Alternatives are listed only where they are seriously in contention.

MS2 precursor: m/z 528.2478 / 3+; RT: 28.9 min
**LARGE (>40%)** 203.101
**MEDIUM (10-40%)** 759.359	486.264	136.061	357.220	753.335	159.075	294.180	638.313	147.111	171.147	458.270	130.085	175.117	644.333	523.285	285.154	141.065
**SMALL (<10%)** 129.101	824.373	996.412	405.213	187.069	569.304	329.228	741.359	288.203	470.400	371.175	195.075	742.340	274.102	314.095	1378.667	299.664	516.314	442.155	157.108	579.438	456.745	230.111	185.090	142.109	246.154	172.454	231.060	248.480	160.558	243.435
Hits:
1) RSLETGDAN(+0.98)DTQFK, probability 0.99
Chemical formula: C65H103N19O27; Error: -3.5 ppm; Intensity explained: 56%; Protein: Putative Nitrite oxidoreductase, membrane subunit (NITMOv2_3624, A0A0K2GGE5); Order taken from the database: R1-L3, T11-Q12
Peak annotations: 147.11: y1+, 294.18: y2+, 523.29: y4+, 638.31: y5+, 753.34: y6+, 824.37: y7+, 996.41: y9+, 357.22: b3+, 486.26: b4+, 644.33: b6+, 759.36: b7+, 129.10: y1-H2O+, 130.09: y1-NH3+, 405.21: y3-NH3+, 569.30: b5-H2O+, 285.15: b5-H2O++, 371.18: b7-H2O++, 329.23: a3+, 458.27: a4+, 141.07: int. TG-H2O, 159.08: int. TG, 187.07: int. DA, 230.11: int. TQ, 231.06: int. N(+0.98)D, 274.10: int. TGD

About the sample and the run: Sample organism: Nitrospira moscoviensis. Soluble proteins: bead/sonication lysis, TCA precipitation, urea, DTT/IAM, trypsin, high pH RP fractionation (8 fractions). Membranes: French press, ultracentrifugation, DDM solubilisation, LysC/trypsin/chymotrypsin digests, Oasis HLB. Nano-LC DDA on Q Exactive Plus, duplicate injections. Sample conditions: run type: fraction series; strain: M-1; genome: NZ_CP011801.1; material: cells; medium: NOB mineral salts medium with nitrite; setting: membrane bioreactor, steady state; extract: soluble protein fraction, high pH reversed-phase fractionated; fraction: high pH fraction 1. Digestion was done with trypsin.